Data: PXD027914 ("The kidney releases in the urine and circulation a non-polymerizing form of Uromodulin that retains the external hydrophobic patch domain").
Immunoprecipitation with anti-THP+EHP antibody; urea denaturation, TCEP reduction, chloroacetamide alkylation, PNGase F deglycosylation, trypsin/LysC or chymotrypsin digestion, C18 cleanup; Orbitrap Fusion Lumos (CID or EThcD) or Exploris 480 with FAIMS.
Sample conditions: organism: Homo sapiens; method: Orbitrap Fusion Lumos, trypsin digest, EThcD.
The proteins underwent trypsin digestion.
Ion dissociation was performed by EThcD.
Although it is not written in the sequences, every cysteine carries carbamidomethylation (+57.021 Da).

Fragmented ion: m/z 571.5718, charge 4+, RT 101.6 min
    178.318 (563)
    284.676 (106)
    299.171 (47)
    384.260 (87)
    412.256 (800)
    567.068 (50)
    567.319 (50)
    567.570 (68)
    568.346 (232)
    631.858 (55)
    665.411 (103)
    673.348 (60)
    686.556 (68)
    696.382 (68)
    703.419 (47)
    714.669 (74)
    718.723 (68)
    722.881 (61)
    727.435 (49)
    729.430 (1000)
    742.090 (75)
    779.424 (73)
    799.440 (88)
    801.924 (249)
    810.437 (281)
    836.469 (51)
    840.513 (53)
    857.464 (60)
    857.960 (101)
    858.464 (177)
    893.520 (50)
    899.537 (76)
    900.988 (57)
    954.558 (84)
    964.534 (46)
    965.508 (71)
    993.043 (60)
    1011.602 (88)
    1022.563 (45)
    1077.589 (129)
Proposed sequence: IKPEEILVAHDELDLPPGVAK, highly likely
Modified residues: none | Elemental formula: C104H171N25O32 | Theoretical neutral mass: 2282.2522 Da | Precursor error: +2.6 ppm | Share of listed intensity explained: 35% | Backbone bonds with an ion: 8 of 20 | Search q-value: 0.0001 | Order not shown by the fragments: I1-I6, A9-D11, L13-D14, P16-A20
Fragment annotation: 810.437: c14²⁺ | 801.924: b14²⁺ | 568.346: y6 | 858.464: b15²⁺ | 1077.589: c20²⁺ | 284.676: y6²⁺ | 665.411: z7 | 779.424: z15²⁺ | 567.570: prec-NH3⁴⁺ M+1 | 696.382: c12²⁺ | 722.881: z14²⁺ | 673.348: z13²⁺ | 631.858: c11²⁺ | 840.513: c7 | 567.068: prec-H2O⁴⁺ | 893.520: z9 | 567.319: prec-NH3⁴⁺ | 727.435: c6 | 1022.563: z10